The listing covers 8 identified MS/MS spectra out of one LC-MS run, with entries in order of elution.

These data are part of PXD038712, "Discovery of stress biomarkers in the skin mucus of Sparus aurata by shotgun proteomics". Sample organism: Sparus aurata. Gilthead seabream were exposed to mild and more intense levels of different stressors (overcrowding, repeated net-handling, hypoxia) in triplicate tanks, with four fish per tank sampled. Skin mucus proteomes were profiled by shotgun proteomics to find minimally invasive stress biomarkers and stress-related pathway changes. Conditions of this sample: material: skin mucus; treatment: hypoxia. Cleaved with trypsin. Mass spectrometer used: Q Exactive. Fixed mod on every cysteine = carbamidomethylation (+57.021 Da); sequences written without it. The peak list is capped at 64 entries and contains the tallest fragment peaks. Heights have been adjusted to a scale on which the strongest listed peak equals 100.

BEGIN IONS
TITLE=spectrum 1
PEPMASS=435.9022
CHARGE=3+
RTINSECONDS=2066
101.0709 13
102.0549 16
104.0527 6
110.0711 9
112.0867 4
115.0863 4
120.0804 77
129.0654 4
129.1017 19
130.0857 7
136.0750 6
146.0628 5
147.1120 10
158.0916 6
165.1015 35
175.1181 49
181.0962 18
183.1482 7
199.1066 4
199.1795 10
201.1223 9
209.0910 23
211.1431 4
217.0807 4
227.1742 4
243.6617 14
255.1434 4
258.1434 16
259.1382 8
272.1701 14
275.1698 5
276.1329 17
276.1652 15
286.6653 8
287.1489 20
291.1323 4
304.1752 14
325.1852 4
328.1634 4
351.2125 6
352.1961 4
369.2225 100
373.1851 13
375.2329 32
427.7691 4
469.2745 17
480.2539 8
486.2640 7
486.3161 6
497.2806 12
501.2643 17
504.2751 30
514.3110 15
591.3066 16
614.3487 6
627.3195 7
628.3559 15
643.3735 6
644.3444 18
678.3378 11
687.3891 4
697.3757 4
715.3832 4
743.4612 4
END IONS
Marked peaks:
175.1181,y1 +R
276.1652,y2 +T
375.2329,y3 +V
504.2751,y4 +E
591.3066,y5 +S
678.3378,y6 +S
304.1752,b2 +FR
514.3110,b4 +PL
628.3559,b5 +N
715.3832,b6 +S
158.0916,y1-NH3
259.1382,y2-NH3
486.2640,y4-H2O
287.1489,b2-NH3
497.2806,b4-NH3
697.3757,b6-H2O
486.3161,a4
687.3891,a6
325.1852,internal-PLN
102.0549,imm(E)
112.0867,imm(R-NH3)
120.0804,imm(F)
What it could be:
#1 FRPLNSSEVTR (99%)
Protein match: Kinesin-like protein (KIF5B, A0A671WMP3)
Protein positions: 15-25

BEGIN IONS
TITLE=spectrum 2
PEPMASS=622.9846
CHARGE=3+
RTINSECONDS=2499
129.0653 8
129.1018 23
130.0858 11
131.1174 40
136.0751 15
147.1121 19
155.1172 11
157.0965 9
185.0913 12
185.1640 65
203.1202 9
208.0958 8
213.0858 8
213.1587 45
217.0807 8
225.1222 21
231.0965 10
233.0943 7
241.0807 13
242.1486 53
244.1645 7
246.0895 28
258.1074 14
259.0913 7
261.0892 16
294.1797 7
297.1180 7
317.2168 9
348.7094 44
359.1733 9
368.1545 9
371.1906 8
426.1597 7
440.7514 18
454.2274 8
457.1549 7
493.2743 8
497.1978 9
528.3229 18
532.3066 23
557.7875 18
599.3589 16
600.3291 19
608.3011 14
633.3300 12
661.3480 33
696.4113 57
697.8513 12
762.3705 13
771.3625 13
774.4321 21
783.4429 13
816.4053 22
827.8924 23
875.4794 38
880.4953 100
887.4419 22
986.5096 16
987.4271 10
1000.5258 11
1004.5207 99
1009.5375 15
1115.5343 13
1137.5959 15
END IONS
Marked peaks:
147.1121,y1 +K
244.1645,y2 +P
528.3229,y5 +GAR
599.3589,y6 +A
696.4113,y7 +P
348.7094,y7²⁺
783.4429,y8 +S
880.4953,y9 +P
440.7514,y9²⁺
1009.5375,y10 +E
1137.5959,y12 +GA
633.3300,y14²⁺ +GA
697.8513,y15²⁺ +E
762.3705,y16²⁺ +E
827.8924,y17²⁺ +M
213.1587,b2 +VL
129.1018,y1-H2O
130.0858,y1-NH3
185.1640,a2
258.1074,internal-EGA
What it could be:
#1 VLMEEGAGAEPSPAGARPK (99%)
Protein match: Sec1 family domain-containing protein 1 (SCFD1, A0A671V9B9)
Protein positions: 282-300
Apparently also in the isolation window: MNLASEPQEVK, charge 2, m/z 623.31; its peaks: b2 246.0895, b3 359.1733, y5 600.3291, y7 816.4053, y8 887.4419, y9 1000.5258

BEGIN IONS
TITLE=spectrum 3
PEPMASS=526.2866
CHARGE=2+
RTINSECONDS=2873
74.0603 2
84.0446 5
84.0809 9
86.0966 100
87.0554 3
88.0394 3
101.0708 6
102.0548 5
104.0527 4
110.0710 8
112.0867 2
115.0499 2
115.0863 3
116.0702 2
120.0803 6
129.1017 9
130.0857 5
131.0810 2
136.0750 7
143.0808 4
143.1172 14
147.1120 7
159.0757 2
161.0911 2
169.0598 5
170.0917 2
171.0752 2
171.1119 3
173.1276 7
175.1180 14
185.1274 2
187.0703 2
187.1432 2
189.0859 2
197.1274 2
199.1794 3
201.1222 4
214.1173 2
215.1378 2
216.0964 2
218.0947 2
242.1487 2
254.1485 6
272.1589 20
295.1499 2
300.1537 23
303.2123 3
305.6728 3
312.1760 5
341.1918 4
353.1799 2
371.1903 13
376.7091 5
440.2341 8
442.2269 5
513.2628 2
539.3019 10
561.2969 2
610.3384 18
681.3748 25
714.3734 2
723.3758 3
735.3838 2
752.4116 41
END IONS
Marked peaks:
175.1180,y1 +R
312.1760,y2 +H
440.2341,y3 +Q
539.3019,y4 +V
610.3384,y5 +A
305.6728,y5²⁺
681.3748,y6 +A
341.1918,y6²⁺
752.4116,y7 +A
376.7091,y7²⁺
187.0703,b2 +(ac)-SG
300.1537,b3 +I
371.1903,b4 +A
442.2269,b5 +A
513.2628,b6 +A
295.1499,y2-NH3
735.3838,y7-NH3
169.0598,b2-H2O
353.1799,b4-H2O
102.0548,a1
159.0757,a2
272.1589,a3
115.0863,internal-AA-CO
143.0808,internal-AA
143.1172,internal-GI-CO
171.1119,internal-GI
185.1274,internal-IA
214.1173,internal-AAA
242.1487,internal-GIA
84.0446,imm(Q-NH3)
86.0966,imm(L/I)
101.0708,imm(Q)
110.0710,imm(H)
112.0867,imm(R-NH3)
What it could be:
#1 (ac)-SGIAAAVQHR (99%)

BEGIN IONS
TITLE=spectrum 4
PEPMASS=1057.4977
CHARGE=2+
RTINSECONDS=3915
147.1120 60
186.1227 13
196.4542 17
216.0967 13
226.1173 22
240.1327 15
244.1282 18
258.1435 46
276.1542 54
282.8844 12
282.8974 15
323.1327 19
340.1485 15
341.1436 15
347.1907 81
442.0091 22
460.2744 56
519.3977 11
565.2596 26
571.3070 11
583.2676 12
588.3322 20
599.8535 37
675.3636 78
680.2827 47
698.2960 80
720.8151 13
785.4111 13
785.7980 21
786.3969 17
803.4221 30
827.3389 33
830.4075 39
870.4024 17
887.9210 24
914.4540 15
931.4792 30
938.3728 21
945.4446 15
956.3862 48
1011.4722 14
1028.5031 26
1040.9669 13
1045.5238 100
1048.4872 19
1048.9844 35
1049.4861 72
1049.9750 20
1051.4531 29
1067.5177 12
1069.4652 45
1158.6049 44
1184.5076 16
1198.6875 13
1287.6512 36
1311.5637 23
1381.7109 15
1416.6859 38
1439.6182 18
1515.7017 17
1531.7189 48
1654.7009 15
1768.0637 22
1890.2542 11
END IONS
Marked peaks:
147.1120,y1 +K
276.1542,y2 +E
347.1907,y3 +A
460.2744,y4 +L
588.3322,y5 +Q
675.3636,y6 +S
803.4221,y7 +Q
931.4792,y8 +Q
1045.5238,y9 +N
1158.6049,y10 +I
1287.6512,y11 +E
1416.6859,y12 +E
1531.7189,y13 +D
830.4075,y14²⁺ +K
887.9210,y15²⁺ +D
340.1485,b3 +(pyro)-QLD
583.2676,b5 +DK
698.2960,b6 +D
827.3389,b7 +E
956.3862,b8 +E
1069.4652,b9 +I
1311.5637,b11 +NQ
1439.6182,b12 +Q
1654.7009,b14 +SQ
258.1435,y2-H2O
571.3070,y5-NH3
785.4111,y7-H2O
786.3969,y7-NH3
914.4540,y8-NH3
1028.5031,y9-NH3
565.2596,b5-H2O
680.2827,b6-H2O
938.3728,b8-H2O
1051.4531,b9-H2O
1048.4872,parent-H2O²⁺
1048.9844,parent-NH3²⁺
216.0967,internal-QS
244.1282,internal-DK
1049.4861,parent-NH3²⁺+i
What it could be:
#1 (pyro)-QLDDKDEEINQQSQLAEK (99%)
Protein match: Kinesin-like protein (KIF5B, A0A671WMP3)
Protein positions: 429-446

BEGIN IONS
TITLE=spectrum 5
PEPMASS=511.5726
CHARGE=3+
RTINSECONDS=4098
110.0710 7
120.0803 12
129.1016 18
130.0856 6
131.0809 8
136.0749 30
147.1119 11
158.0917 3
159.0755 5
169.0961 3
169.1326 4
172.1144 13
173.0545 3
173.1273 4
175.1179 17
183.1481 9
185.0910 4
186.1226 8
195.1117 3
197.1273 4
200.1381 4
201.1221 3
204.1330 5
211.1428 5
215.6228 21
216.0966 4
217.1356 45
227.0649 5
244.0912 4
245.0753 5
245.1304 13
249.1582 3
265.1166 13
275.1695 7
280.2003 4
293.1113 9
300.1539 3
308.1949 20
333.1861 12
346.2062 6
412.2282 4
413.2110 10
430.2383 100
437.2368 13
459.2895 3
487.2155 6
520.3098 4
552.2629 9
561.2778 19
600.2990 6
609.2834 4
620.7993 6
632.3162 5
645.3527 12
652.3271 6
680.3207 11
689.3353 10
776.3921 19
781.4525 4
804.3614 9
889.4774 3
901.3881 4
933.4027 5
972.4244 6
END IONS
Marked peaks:
175.1179,y1 +R
333.1861,y3 +SA
430.2383,y4 +P
215.6228,y4²⁺
561.2778,y5 +M
632.3162,y6 +A
689.3353,y7 +G
804.3614,y8 +D
933.4027,y9 +E
620.7993,y12²⁺ +PPI
293.1113,b2 +YE
487.2155,b4 +PP
600.2990,b5 +I
901.3881,b8 +EDG
972.4244,b9 +A
158.0917,y1-NH3
412.2282,y4-H2O
413.2110,y4-NH3
265.1166,a2
131.0809,internal-SA-CO
159.0755,internal-SA
173.0545,internal-DG
183.1481,internal-PI-CO
185.0910,internal-PS
195.1117,internal-PP
211.1428,internal-PI
227.0649,internal-ED-H2O
244.0912,internal-DGA
245.0753,internal-ED
308.1949,internal-PPI
437.2368,internal-EPPI
552.2629,internal-PPIED
609.2834,internal-PPIEDG
136.0749,imm(Y)
What it could be:
#1 YEPPIEDGAMPSAR (99%)
Protein match: F-actin-capping protein subunit beta (CAPZB, A0A671TJJ0)
Protein positions: 87-100
Apparently also in the isolation window: MLMGELAAGK, charge 2, m/z 510.76; its peaks: y1 147.1119, y2 204.1330, b2 245.1304, y3 275.1695, y4 346.2062, y5 459.2895, y7 645.3527, y8 776.3921, y9 889.4774

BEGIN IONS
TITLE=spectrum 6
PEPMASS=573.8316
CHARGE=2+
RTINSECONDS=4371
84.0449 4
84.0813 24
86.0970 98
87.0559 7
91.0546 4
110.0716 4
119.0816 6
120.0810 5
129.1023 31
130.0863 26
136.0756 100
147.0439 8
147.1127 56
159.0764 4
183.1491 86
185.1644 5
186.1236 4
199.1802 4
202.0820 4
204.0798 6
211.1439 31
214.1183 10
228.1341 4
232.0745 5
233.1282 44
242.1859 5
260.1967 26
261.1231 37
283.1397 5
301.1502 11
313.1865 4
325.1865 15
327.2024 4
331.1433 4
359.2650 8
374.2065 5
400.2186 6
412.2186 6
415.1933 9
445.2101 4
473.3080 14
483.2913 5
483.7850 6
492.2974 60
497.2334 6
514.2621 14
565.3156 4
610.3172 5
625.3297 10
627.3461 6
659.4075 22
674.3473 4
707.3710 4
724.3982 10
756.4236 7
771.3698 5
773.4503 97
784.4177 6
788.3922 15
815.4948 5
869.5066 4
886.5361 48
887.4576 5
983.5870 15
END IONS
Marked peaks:
147.1127,y1 +K
260.1967,y2 +L
359.2650,y3 +V
473.3080,y4 +N
659.4075,y6 +SV
773.4503,y7 +N
886.5361,y8 +I
983.5870,y9 +P
492.2974,y9²⁺
261.1231,b2 +YP
374.2065,b3 +I
674.3473,b6 +NSV
788.3922,b7 +N
887.4576,b8 +V
129.1023,y1-H2O
130.0863,y1-NH3
242.1859,y2-H2O
756.4236,y7-NH3
869.5066,y8-NH3
483.2913,y9-H2O²⁺
483.7850,y9-NH3²⁺
771.3698,b7-NH3
233.1282,a2
565.3156,parent-NH3²⁺
183.1491,internal-PI-CO
186.1236,internal-VN-CO
202.0820,internal-NS
211.1439,internal-PI
214.1183,internal-VN
228.1341,internal-IN
283.1397,internal-NSV-H2O
301.1502,internal-NSV
313.1865,internal-VNV
325.1865,internal-PIN
327.2024,internal-NVL
400.2186,internal-SVNV
412.2186,internal-PINS
415.1933,internal-NSVN
625.3297,internal-PINSVN
84.0813,imm(K-NH3)
86.0970,imm(L/I)
87.0559,imm(N)
136.0756,imm(Y)
What it could be:
#1 YPINSVNVLK (99%)
Protein match: T-complex protein 1 subunit alpha (TCP1, A0A671UZ95)
Protein positions: 193-202

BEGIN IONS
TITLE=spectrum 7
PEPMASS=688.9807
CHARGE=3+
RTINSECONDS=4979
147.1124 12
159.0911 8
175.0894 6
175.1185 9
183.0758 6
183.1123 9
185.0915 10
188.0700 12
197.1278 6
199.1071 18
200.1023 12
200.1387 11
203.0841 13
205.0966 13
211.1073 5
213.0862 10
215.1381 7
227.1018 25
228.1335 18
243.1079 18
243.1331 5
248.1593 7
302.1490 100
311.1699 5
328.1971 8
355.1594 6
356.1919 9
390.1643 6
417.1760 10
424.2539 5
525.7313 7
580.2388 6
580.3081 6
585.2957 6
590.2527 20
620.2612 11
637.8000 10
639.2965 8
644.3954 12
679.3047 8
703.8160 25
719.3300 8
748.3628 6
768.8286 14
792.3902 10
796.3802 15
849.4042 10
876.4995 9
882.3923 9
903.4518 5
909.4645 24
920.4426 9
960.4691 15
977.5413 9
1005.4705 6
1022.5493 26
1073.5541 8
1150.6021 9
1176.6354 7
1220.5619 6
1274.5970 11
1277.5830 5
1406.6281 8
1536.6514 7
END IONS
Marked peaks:
205.0966,y1 +W
302.1490,y2 +P
417.1760,y3 +D
228.1335,b2 +LN
1005.4705,b8
1220.5619,b11 +GSA
1277.5830,b12 +G
639.2965,b12²⁺
1406.6281,b13 +E
703.8160,b13²⁺
882.3923,b16²⁺ +LED
211.1073,b2-NH3
200.1387,a2
159.0911,imm(W)
What it could be:
#1 LNPHREEEGSAGELEDPW (90%)
Protein match: Protein phosphatase 1B (ppm1bb, A0A671YVI7)
Protein positions: 365-382

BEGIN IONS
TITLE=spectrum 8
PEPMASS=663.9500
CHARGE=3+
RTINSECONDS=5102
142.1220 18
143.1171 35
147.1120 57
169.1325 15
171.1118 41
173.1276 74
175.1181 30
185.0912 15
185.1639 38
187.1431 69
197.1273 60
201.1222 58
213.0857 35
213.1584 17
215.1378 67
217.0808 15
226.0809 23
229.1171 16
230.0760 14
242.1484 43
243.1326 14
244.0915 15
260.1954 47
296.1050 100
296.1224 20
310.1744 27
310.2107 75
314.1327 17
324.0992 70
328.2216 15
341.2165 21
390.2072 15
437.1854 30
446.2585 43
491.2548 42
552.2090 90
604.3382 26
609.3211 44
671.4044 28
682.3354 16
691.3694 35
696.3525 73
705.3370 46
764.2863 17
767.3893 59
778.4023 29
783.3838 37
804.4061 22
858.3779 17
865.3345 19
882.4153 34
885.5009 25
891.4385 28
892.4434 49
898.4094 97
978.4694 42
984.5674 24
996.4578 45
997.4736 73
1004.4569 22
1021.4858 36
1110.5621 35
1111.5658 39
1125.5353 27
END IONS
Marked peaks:
147.1120,y1 +K
260.1954,y2 +L
446.2585,y4 +GE
609.3211,y5 +Y
696.3525,y6 +S
767.3893,y7 +A
882.4153,y8 +D
996.4578,y9 +N
324.0992,b2 +CY
437.1854,b3 +L
552.2090,b4 +D
764.2863,b6 +PD
865.3345,b7 +T
296.1050,a2
296.1224,internal-PDT-H2O
314.1327,internal-PDT
What it could be:
#1 CYLDPDTENDASYGELK (99%)
Protein match: Desmoplakin b (LOC115591463, A0A671W225)
Protein positions: 3116-3132
Apparently also in the isolation window: VTDNADELIENSSLTSQR, charge 3, m/z 664.66; its peaks: y1 175.1181, b2 201.1222, y3 390.2072, y4 491.2548, y5 604.3382, y6 691.3694, y7 778.4023, b8 858.3779, y8 892.4434, y9 1021.4858